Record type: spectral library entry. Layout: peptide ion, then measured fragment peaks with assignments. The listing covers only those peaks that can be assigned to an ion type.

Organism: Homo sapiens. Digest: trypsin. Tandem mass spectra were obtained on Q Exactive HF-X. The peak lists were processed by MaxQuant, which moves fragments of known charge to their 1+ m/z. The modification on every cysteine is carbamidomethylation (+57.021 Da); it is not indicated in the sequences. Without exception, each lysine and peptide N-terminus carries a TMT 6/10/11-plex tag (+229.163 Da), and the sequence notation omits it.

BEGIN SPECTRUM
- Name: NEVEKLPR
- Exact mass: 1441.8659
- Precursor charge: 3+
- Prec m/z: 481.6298
idx m/e Abundance Ion
1 102.055 3 Imm-E
2 112.087 3 Imm-R-NH3
3 158.093 4 y1-NH3+
4 175.119 17 y1+
5 230.170 29 cleaved tag
6 255.145 10 y2-NH3+
7 272.172 5 y2+
8 344.213 3 b1+
9 473.256 6 b2+
10 572.325 3 b3+
11 701.367 3 b4+
12 742.514 5 y4+
13 970.625 6 y6+
14 1030.625 3 a5+
15 1058.625 19 b5+
16 1099.667 2 y7+
17 1143.714 8 a6+
18 1171.710 9 b6+
19 1442.874 100 precursor+
END SPECTRUM
P(correct): 0.99

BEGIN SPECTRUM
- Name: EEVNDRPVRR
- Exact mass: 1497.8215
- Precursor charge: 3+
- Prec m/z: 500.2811
idx m/e Abundance Ion
1 102.055 8 Imm-E
2 112.087 23 Imm-R-NH3
3 157.109 16 y1-H2O+
4 158.093 9 y1-NH3+
5 175.119 100 y1+
6 230.170 23 cleaved tag
7 331.219 5 y2+
8 359.213 14 b1+
9 460.263 10 a2+
10 488.256 37 b2+
11 494.278 28 precursor-H2O+++
12 510.315 12 y4-NH3+
13 527.342 26 y4+
14 587.325 15 b3+
15 654.351 7 b9-NH3++
16 666.415 16 y5-NH3+
17 683.443 20 y5+
18 701.369 11 b4+
19 816.395 36 b5+
20 944.502 7 a6+
21 972.496 18 b6+
22 1123.600 5 y9-NH3+
23 1140.626 11 y9+
24 1168.619 7 b8+
25 1324.716 26 b9+
26 1498.831 67 precursor+
END SPECTRUM
P(correct): 0.99